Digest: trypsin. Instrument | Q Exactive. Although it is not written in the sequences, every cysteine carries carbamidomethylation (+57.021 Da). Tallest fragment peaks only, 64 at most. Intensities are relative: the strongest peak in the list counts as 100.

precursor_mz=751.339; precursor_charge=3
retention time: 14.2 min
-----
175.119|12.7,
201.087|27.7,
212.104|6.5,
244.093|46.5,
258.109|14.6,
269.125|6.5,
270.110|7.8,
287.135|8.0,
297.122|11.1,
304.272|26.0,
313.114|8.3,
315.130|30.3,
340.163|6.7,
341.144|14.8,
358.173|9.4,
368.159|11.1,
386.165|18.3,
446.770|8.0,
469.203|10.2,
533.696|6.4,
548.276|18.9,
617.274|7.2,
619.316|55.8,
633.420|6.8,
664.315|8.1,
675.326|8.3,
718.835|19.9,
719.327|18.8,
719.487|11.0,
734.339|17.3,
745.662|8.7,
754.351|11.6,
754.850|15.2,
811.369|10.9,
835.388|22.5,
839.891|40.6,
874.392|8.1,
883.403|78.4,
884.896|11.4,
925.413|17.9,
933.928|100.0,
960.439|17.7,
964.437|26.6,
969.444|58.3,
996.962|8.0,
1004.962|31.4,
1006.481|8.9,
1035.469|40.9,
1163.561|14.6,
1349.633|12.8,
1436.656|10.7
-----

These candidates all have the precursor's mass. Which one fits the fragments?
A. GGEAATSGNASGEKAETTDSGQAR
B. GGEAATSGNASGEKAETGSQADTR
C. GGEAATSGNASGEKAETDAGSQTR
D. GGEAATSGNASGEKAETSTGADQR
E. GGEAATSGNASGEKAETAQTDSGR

GGEAATSGNASGEKAETDAGSQTR, listed as C.

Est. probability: 99%
Fragment assignments: 175.119: y1; 201.087: int EA; 244.093: b3; 258.109: int GEA; 287.135: a4; 297.122: b4-H2O; 315.130: b4; 358.173: a5; 368.159: b5-H2O; 386.165: b5; 469.203: b6-H2O; 548.276: y5; 619.316: y6; 675.326: y13(2+); 718.835: y14(2+); 734.339: y7; 745.662: p-NH3(3+); 754.351: y15(2+); 754.850: y15(2+) isotope; 811.369: y16(2+); 835.388: y8; 839.891: y17(2+); 874.392: y18-H2O(2+); 883.403: y18(2+); 925.413: y19-NH3(2+); 933.928: y19(2+); 960.439: y20-H2O(2+); 964.437: y9; 969.444: y20(2+); 1004.962: y21(2+); 1035.469: y10; 1163.561: y11; 1349.633: y13; 1436.656: y14